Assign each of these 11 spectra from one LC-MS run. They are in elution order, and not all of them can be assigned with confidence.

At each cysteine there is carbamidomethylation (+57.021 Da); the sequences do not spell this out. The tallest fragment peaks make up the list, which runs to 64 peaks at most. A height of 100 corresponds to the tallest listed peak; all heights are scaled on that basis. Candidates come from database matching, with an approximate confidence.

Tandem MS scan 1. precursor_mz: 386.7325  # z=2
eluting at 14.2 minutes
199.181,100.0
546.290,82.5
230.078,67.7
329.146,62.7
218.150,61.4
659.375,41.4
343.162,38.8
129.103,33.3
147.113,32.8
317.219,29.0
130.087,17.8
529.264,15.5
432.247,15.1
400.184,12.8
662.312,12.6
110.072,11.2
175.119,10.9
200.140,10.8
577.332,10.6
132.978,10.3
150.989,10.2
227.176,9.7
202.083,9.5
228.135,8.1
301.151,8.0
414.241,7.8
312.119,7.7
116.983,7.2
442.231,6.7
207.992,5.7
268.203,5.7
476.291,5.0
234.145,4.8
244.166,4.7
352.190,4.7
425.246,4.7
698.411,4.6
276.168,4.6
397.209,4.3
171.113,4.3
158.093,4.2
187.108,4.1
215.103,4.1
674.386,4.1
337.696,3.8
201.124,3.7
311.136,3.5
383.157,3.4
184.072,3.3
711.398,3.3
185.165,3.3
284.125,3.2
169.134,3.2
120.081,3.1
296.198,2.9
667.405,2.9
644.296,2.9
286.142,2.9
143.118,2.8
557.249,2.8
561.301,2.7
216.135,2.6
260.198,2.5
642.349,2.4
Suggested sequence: LINDVAK
Probability: 98%
Other possibilities: none close
Modifications: none
Calculated monoisotopic mass: 771.4491 Da
Mass error: +1.8 ppm
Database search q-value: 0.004
Precursor neutral mass: 771.450 Da
What each peak is:
y1-H2O: 129.103
y1-NH3: 130.087
int(VA-CO): 143.118
y1: 147.113
int(VA): 171.113
int(DV-CO): 187.108
a2: 199.181
y2-H2O: 200.140
y2-NH3: 201.124
int(ND-CO): 202.083
int(DV): 215.103
y2: 218.150
b2: 227.176
int(IN): 228.135
int(ND): 230.078
int(DVA): 286.142
y3: 317.219
int(NDV): 329.146
int(IND): 343.162
int(NDVA): 400.184
y4: 432.247
int(INDV): 442.231
y5-NH3: 529.264
y5: 546.290
y6-NH3: 642.349
y6: 659.375

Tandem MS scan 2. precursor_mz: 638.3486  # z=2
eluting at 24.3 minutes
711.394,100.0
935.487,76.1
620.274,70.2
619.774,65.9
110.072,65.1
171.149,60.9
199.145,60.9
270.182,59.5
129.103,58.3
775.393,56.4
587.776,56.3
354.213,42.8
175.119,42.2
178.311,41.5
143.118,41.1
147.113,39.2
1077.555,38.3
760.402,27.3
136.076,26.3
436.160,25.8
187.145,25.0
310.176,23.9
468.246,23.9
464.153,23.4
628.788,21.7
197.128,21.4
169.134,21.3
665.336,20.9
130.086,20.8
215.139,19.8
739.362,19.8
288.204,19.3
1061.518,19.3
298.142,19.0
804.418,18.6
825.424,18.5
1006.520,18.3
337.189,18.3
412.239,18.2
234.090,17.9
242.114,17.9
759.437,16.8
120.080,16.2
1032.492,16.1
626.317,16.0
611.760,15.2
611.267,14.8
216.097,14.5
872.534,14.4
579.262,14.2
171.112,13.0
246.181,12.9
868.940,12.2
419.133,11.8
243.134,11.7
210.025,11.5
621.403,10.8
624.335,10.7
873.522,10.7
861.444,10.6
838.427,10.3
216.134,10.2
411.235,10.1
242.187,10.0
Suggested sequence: VVAAPVDTNVYK
Probability: 90%
Other possibilities: none close
Modifications: none
Calculated monoisotopic mass: 1274.6871 Da
Mass error: -3.5 ppm
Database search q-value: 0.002
Precursor neutral mass: 1274.683 Da
What each peak is:
y1-H2O: 129.103
y1-NH3: 130.086
Imm-Y: 136.076
y1: 147.113
a2: 171.149
b2: 199.145
a3: 242.187
b3: 270.182
y2: 310.176
y8^2+: 468.246
y5: 624.335
int(PVDTNV): 626.317
y6: 739.362
y7: 838.427
y8: 935.487
y9: 1006.520
y10: 1077.555

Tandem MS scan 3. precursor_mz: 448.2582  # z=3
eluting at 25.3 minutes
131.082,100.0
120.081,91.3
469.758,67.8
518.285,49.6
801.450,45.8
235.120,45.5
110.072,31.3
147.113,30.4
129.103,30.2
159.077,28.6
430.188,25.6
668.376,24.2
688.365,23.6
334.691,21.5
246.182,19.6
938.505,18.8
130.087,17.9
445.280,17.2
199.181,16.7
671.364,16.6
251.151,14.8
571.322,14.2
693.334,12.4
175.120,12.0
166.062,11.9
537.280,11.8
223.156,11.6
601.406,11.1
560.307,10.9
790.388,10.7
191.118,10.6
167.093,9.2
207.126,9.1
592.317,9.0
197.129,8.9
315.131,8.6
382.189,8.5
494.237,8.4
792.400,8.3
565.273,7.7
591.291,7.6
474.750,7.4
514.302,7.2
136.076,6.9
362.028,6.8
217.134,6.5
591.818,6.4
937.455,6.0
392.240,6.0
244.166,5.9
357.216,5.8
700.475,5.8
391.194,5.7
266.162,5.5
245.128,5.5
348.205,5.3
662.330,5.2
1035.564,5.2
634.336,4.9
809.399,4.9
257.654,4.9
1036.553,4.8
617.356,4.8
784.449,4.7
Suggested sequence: QIDKIQLEEVK
Probability: 60%
Other possibilities: none close
Precursor neutral mass: 1341.753 Da
What each peak is:
y1-H2O: 129.103
y1-NH3: 130.087
y1: 147.113
y2: 246.182
y3-H2O: 357.216
y5: 617.356
Looks chimeric with: SAFPHLQDAQVK (3+, m/z 447.57): b2 159.077, y4 445.280, y5 560.307, y6 688.365, y7 801.450, y8 938.505, y9 1035.564

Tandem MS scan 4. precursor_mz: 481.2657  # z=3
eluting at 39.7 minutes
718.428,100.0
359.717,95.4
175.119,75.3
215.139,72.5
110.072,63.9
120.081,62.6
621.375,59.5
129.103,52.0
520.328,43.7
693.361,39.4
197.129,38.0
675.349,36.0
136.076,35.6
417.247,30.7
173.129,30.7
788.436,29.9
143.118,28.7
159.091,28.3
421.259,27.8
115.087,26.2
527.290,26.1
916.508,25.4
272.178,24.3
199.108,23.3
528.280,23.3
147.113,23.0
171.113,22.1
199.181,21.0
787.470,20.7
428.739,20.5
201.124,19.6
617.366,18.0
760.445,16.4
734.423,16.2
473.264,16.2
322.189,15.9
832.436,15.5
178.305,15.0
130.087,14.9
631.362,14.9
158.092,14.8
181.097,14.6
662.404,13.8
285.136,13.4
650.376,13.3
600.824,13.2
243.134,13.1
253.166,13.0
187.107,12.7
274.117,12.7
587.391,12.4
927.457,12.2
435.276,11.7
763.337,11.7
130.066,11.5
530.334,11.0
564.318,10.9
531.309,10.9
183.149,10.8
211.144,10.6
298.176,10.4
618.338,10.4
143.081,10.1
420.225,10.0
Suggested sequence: AAVFHEGLSIIER
Probability: 99%
Other possibilities: none close
Modifications: none
Calculated monoisotopic mass: 1440.7725 Da
Mass error: +1.9 ppm
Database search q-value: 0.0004
Precursor neutral mass: 1440.775 Da
What each peak is:
Imm-H: 110.072
a2: 115.087
Imm-F: 120.081
b2: 143.081
y1-NH3: 158.092
y1: 175.119
y3: 417.247
y9^2+: 527.290
y4: 530.334
y10^2+: 600.824
y5: 617.366
y7: 787.470
y8: 916.508

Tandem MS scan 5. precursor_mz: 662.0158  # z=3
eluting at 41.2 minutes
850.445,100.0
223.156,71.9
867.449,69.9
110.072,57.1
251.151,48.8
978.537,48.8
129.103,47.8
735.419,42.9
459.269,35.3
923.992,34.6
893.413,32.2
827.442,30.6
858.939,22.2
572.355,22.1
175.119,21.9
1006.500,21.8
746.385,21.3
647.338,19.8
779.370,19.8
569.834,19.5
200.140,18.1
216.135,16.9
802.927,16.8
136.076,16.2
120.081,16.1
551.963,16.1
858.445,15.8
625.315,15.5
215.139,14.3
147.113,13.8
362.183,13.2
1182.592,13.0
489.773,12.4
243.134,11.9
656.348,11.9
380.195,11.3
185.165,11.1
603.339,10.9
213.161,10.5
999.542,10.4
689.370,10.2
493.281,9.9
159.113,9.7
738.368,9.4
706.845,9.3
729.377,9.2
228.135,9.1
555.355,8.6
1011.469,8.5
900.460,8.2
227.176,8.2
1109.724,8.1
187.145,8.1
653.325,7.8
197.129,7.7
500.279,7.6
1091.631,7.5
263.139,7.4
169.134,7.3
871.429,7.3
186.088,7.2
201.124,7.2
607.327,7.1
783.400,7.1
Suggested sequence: HIEINGDNLKDYLGVQR
Probability: 99%
Other possibilities: none close
Modifications: none
Calculated monoisotopic mass: 1983.0174 Da
Mass error: +4.1 ppm
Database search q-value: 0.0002
Precursor neutral mass: 1983.026 Da
What each peak is:
Imm-H: 110.072
Imm-Y: 136.076
y1: 175.119
int(IN-CO): 200.140
int(IE-CO): 215.139
a2: 223.156
int(IN): 228.135
int(IE): 243.134
b2: 251.151
b3-H2O: 362.183
b3: 380.195
y4: 459.269
y8^2+: 489.773
b4: 493.281
y5: 572.355
y10^2+: 603.339
b5: 607.327
b11^2+: 625.315
precursor-NH3^3+: 656.348
y12^2+: 689.370
b12^2+: 706.845
y6: 735.419
y13^2+: 746.385
b7: 779.370
y14^2+: 802.927
y7: 850.445
y15-H2O^2+: 858.445
y15-NH3^2+: 858.939
y15^2+: 867.449
b8: 893.413
y16^2+: 923.992
y8: 978.537
b9: 1006.500
y9: 1091.631

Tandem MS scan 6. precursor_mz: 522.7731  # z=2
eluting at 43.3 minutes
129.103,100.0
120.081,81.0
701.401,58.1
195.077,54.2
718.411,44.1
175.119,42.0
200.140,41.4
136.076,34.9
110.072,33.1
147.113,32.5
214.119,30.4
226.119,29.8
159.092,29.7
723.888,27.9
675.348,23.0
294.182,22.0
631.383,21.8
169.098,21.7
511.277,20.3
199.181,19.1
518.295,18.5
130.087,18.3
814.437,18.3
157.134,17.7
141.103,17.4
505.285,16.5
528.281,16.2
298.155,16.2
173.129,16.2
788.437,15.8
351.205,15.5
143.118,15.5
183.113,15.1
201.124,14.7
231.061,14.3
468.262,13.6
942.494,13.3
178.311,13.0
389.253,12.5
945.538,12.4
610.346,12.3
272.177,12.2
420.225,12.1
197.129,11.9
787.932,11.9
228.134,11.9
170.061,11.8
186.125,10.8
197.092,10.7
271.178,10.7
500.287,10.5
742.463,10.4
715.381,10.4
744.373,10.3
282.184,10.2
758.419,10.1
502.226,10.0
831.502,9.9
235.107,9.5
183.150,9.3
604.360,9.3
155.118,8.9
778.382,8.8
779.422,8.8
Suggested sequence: DDLPAIWSK
Probability: 45%
Other possibilities: none close
Precursor neutral mass: 1043.532 Da
What each peak is:
y1-H2O: 129.103
y1-NH3: 130.087
y1: 147.113
Imm-W: 159.092
b2: 231.061
y6^2+: 351.205
y3: 420.225
y6: 701.401

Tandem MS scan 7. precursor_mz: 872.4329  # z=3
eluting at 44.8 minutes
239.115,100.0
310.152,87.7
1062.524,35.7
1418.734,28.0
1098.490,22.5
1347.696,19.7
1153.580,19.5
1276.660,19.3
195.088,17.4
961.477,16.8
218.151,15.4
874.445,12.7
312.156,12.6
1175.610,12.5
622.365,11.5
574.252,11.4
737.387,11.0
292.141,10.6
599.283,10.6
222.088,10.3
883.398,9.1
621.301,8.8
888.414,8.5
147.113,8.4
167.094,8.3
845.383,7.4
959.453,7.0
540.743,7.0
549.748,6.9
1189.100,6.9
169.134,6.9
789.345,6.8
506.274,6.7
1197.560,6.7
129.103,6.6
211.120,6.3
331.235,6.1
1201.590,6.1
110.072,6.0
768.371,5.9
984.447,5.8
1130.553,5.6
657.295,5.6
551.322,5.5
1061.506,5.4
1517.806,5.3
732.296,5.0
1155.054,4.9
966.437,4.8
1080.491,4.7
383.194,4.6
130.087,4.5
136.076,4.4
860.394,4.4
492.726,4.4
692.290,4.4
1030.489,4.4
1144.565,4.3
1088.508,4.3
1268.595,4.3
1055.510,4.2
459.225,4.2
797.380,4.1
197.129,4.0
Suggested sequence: THAPVDFDTNVAATITSHDAGYIAK
Probability: 99%
Other possibilities: none close
Modifications: none
Calculated monoisotopic mass: 2614.2663 Da
Mass error: +4.0 ppm
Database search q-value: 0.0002
Precursor neutral mass: 2614.277 Da
What each peak is:
Imm-H: 110.072
y1-H2O: 129.103
y1-NH3: 130.087
Imm-Y: 136.076
y1: 147.113
int(PV-CO): 169.134
int(PV): 197.129
a2: 211.120
y2: 218.151
b2: 239.115
b3-H2O: 292.141
b3: 310.152
int(PVD): 312.156
y3: 331.235
int(APVD): 383.194
int(PVDF): 459.225
b9^2+: 492.726
b5: 506.274
b10-H2O^2+: 540.743
b10^2+: 549.748
y5: 551.322
int(PVDFD): 574.252
b11^2+: 599.283
b6: 621.301
y6: 622.365
y7: 737.387
b7: 768.371
y8: 874.445
b8: 883.398
y9: 961.477
b9-H2O: 966.437
b9: 984.447
y20^2+: 1055.510
b21^2+: 1061.506
y10: 1062.524
b10: 1098.490
y22-H2O^2+: 1144.565
y22^2+: 1153.580
y11: 1175.610
y23^2+: 1189.100
b11: 1197.560
b12: 1268.595
y12: 1276.660
y13: 1347.696
y14: 1418.734
y15: 1517.806

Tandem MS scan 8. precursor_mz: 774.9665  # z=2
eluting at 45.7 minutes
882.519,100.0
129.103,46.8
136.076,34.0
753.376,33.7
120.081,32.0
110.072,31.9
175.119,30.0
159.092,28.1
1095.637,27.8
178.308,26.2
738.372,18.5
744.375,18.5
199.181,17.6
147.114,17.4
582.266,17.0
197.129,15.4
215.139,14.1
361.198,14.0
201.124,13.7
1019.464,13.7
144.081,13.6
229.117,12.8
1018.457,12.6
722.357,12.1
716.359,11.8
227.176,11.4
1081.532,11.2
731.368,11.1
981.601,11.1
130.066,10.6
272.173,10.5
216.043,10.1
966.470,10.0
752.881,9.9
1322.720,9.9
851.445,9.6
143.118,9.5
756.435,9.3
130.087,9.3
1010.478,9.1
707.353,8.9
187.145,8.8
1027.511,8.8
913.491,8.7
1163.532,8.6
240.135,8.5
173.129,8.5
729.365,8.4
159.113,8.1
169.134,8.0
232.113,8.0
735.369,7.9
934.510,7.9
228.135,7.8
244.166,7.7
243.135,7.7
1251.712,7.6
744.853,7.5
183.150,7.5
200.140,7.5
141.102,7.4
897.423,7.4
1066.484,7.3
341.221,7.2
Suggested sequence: LLAGVNVPVQVGGGIR
Probability: 85%
Other possibilities: none close
Modifications: none
Calculated monoisotopic mass: 1547.9148 Da
Mass error: +2.4 ppm
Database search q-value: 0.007
Precursor neutral mass: 1547.918 Da
What each peak is:
y1: 175.119
a2: 199.181
b2: 227.176
int(AGV): 228.135
int(LAGV): 341.221
y9: 882.519
y10: 981.601
y11: 1095.637
y13: 1251.712

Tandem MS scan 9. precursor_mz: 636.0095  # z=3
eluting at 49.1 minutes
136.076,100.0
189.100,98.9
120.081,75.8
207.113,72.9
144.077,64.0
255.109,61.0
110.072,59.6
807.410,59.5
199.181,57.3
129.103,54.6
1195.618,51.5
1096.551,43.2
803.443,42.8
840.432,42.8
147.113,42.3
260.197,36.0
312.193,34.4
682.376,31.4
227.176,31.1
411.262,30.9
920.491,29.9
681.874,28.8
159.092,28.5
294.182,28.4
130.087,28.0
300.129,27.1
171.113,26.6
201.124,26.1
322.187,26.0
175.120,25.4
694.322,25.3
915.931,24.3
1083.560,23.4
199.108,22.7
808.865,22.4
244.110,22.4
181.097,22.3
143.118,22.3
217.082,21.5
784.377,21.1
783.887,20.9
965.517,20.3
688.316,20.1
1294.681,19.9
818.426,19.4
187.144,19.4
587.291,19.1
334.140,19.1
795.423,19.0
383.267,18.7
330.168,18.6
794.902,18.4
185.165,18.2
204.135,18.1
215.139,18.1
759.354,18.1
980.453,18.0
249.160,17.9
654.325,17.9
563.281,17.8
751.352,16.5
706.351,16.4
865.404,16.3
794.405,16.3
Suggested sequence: LIISEHLDLLANHDFR
Probability: 65%
Other possibilities: none close
Precursor neutral mass: 1905.007 Da
What each peak is:
Imm-H: 110.072
Imm-F: 120.081
y1: 175.120
a2: 199.181
b2: 227.176
y2: 322.187
int(ISE): 330.168
y5: 688.316
y6: 759.354
y13^2+: 783.887
y14^2+: 840.432
y10-H2O: 1195.618

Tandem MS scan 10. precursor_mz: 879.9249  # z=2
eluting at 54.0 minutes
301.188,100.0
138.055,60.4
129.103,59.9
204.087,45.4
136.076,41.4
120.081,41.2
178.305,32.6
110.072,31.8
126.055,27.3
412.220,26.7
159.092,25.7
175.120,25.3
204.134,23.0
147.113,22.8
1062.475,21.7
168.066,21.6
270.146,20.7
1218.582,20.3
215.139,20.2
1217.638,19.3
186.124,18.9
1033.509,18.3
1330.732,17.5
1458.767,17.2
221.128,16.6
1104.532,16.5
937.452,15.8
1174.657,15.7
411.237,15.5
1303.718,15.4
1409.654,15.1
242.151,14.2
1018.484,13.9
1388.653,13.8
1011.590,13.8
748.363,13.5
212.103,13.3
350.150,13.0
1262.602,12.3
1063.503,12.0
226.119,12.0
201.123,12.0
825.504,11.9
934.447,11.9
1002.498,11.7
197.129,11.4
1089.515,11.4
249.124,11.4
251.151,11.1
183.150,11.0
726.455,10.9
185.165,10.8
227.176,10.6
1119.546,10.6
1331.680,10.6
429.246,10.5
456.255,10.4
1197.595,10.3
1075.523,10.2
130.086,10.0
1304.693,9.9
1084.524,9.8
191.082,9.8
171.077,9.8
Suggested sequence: KTSASSASASNSSRSSSR via the M+1 peak
Probability: 25%
Other possibilities: EQLGLEMSYVVYDGR (20%)
Precursor neutral mass: 1757.835 Da (M+1 peak)
What each peak is, assuming the first:
y1: 175.120
y7-H2O: 748.363
b12-NH3: 1062.475
b15: 1409.654

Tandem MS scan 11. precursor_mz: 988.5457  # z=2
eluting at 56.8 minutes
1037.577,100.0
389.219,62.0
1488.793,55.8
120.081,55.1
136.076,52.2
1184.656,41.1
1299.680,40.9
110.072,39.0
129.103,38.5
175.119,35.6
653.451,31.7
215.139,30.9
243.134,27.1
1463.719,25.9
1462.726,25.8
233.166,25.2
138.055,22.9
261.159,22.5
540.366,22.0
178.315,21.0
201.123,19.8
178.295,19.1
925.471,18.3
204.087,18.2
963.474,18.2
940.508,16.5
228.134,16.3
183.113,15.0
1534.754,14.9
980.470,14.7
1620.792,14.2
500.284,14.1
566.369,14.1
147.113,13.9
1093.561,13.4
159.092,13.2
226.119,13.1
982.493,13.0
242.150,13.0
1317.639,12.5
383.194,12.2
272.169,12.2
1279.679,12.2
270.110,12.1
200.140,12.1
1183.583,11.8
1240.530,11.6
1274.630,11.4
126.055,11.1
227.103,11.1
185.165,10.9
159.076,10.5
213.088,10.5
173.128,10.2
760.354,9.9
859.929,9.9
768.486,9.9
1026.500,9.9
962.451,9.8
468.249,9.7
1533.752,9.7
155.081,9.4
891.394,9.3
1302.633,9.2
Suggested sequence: FIQVPTTLLSQVDSSVGGK
Probability: 25%
Other possibilities: none close
Precursor neutral mass: 1975.077 Da
What each peak is:
Imm-F: 120.081
y1-H2O: 129.103
y1: 147.113
a2: 233.166
b2: 261.159
b3: 389.219
y10: 963.474
y15: 1488.793

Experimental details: Enzyme: trypsin. Which instrument and fragmentation? Orbitrap Fusion Lumos and HCD.